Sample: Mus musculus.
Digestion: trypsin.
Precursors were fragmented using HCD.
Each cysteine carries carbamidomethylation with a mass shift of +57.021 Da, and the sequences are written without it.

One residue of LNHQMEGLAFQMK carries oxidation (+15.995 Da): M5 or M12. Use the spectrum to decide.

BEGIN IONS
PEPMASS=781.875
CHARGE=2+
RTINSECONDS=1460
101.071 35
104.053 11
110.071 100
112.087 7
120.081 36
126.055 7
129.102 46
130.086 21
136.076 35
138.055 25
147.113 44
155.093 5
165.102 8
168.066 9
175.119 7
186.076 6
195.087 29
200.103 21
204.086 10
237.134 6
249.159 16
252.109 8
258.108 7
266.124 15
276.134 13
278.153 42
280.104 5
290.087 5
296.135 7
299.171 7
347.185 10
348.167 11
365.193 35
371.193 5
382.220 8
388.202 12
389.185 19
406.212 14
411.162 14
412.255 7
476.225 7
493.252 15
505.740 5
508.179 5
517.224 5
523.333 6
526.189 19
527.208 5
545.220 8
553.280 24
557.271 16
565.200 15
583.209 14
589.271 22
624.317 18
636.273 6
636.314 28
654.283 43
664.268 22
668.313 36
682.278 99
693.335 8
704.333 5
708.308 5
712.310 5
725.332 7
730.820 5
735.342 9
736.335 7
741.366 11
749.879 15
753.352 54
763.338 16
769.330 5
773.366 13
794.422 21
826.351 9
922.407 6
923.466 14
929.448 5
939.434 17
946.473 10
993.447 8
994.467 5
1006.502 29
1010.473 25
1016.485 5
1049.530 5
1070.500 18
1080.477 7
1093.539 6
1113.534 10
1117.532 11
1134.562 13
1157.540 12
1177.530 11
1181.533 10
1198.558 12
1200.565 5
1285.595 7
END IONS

On the basis of y(2) at 278.153, y(4) at 553.280 and b(9) at 1010.473, the site that fits is M5, not M12. Localized to M5: LNHQM(ox)EGLAFQMK.

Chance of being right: 99%
Fragment assignments:
101.07 → immonium Q
104.05 → immonium M
110.07 → immonium H
120.08 → immonium F
129.10 → y(1)-H2O
130.09 → y(1)-NH3
147.11 → y(1)
278.15 → y(2)
347.19 → b(3)-H2O
348.17 → b(3)-NH3
365.19 → b(3)
371.19 → EGLA internal
388.20 → y(3)-H2O
389.19 → y(3)-NH3
406.21 → y(3)
476.23 → b(4)-NH3
493.25 → b(4)
505.74 → b(9)++
553.28 → y(4)
624.32 → y(5)
636.31 → y(11)-CH4SO++
668.31 → y(11)++
693.34 → y(12)-CH4SO++
725.33 → y(12)++
749.88 → precursor-CH4SO++
769.33 → b(6)
773.37 → precursor-NH3++
794.42 → y(7)
826.35 → b(7)
922.41 → b(8)-NH3
923.47 → y(8)
939.43 → b(8)
946.47 → b(9)-CH4SO
993.45 → b(9)-NH3
1006.50 → y(9)-CH4SO
1010.47 → b(9)
1070.50 → y(9)
1093.54 → b(10)-CH4SO
1134.56 → y(10)-CH4SO
1157.54 → b(10)
1181.53 → y(10)-NH3
1198.56 → y(10)
1285.60 → b(11)